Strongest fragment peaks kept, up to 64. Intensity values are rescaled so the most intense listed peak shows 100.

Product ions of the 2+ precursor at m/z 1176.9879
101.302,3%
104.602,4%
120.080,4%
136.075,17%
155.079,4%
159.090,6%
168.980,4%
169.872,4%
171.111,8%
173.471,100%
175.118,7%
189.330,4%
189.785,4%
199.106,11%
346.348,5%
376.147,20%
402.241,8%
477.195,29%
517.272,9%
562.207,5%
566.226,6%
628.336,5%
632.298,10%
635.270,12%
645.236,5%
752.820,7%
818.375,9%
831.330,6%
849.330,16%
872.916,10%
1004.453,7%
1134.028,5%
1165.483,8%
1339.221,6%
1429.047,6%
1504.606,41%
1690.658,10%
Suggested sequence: TPYDWGEPNEC[Carbamidomethyl]WWDDINR
Match confidence: 99%
Molecular formula: C105H137N27O34S
Explained intensity: 52%
Cleavages seen: 10 of 17
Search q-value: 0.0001
From protein: Dermatopontin (H4Q32_012120, A0ABQ8ML37)
Residues: 75-92
Species: Labeo rohita
Order not fixed by the main ion series: T1-P2, Y3-D4, G6-E7, P8-C11, I16-N17
Peak annotations:
y11 1504.606
b4 477.195
internal PYD 376.147
Imm-Y 136.075
b7 849.330
b2 199.106
y5 632.298
y13 1690.658
y4 517.272
y6 818.375
a2 171.111
y3 402.241
y1 175.118
y11²⁺ 752.820
y7 1004.453
Imm-W 159.090
b7-H2O 831.330

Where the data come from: Source organism: Labeo rohita. Conditions of this sample: material: intestine tissue; treatment: vehicle (PBS injection); time: 48 hours post infection. Enzymatic digestion was performed using trypsin. Mass spectrometer Orbitrap Fusion, fragmentation HCD.